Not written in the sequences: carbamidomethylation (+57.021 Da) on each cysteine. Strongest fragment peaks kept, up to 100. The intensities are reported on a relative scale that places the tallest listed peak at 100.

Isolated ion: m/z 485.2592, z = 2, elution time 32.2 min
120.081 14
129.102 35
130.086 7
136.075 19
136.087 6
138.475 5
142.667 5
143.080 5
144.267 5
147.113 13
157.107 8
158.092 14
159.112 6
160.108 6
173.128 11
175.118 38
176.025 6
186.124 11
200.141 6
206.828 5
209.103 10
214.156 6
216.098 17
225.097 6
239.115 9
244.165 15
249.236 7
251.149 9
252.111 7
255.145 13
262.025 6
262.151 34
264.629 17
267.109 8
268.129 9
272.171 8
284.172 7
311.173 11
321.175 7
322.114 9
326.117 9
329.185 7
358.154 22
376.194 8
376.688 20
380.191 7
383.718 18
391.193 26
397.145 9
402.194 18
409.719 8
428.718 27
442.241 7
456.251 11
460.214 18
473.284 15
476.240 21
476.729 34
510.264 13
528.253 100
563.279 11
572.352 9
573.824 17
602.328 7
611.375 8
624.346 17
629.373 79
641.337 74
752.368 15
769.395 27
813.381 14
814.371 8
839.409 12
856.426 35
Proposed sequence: LSQLHESR
Confidence in the match: 99%
Modified residues: none
Monoisotopic mass: 968.5039 Da
Intensity explained: 46%
Bonds covered: 7 of 7
Source protein: Epidermal growth factor receptor substrate 15-like 1 (EPS15L1, Q9UBC2)
Protein's organism: Homo sapiens
Order taken from the database: none
Marked peaks:
  175.12 y1
  262.15 y2
  391.19 y3
  528.25 y4
  264.63 y4++
  641.34 y5
  321.18 y5++
  769.40 y6
  856.43 y7
  428.72 y7++
  329.19 b3
  157.11 y1-H2O
  158.09 y1-NH3
  752.37 y6-NH3
  376.19 y6-H2O++
  376.69 y6-NH3++
  839.41 y7-NH3
  311.17 b3-H2O
  173.13 a2
  216.10 internal SQ
  239.12 internal HE-CO
  251.15 internal LH
  267.11 internal HE
  380.19 internal LHE
Probably mixed in: DSHGVAQVR (2+), giving b4 397.15, y4 473.28, y5 572.35, y6 629.37

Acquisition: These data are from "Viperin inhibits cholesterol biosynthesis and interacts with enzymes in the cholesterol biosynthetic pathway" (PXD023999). In terms of species, the sample is from Homo sapiens. Recorded for this sample: strain: HEK293T; material: cells; genotype: 3x-FLAG empty vector; treatment: anti-FLAG pull-down; extract: anti-FLAG immunoprecipitation. The proteins had been digested by trypsin. How were the spectra acquired? On Orbitrap Fusion, using HCD.